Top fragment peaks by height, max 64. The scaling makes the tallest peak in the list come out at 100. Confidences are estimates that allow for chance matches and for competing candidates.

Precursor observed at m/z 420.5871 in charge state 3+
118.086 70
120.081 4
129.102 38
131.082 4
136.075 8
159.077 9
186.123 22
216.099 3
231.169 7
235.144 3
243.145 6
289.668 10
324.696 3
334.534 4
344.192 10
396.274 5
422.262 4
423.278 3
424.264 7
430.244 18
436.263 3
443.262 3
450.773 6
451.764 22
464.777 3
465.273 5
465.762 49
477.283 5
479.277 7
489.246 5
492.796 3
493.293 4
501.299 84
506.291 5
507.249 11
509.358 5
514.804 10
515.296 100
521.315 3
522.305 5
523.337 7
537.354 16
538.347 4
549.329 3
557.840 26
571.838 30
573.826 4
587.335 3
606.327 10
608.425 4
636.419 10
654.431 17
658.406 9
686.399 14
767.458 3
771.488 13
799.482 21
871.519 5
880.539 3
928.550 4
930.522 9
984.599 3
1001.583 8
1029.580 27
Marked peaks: 118.086 [y1 +V], 231.169 [y2 +L], 654.431 [y6], 159.077 [b2 +TG], 216.099 [b3 +G], 344.192 [b4 +K], 507.249 [b5 +Y], 606.327 [b6 +V], 430.244 [b8++ +PR], 930.522 [b9 +A], 465.762 [b9++], 1029.580 [b10 +V], 515.296 [b10++], 571.838 [b11++ +L], 489.246 [b5-H2O], 506.291 [b10-H2O++], 131.082 [a2], 1001.583 [a10], 186.123 [internal GK], 243.145 [internal GGK], 424.264 [internal VPRA], 537.354 [internal PRAVL], 136.075 [Imm-Y]
Likeliest peptide: TGGKYVPRAVLV - confident, 99%
Theoretical neutral mass: 1258.7398 Da
Mass error: -0.2 ppm
Intensity explained: 54%
Bonds covered: 9 of 11
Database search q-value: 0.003
Protein match: Tubulin beta-4B chain (TUBB4B, P68371)

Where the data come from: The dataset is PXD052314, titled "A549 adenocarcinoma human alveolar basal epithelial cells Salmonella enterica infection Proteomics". Organisms in this study: Escherichia coli and Homo sapiens. Sample details: strain: A549; material: cells. The experiment did not involve protease digestion of the sample. Fragmentation: HCD; instrument: Orbitrap Exploris 480.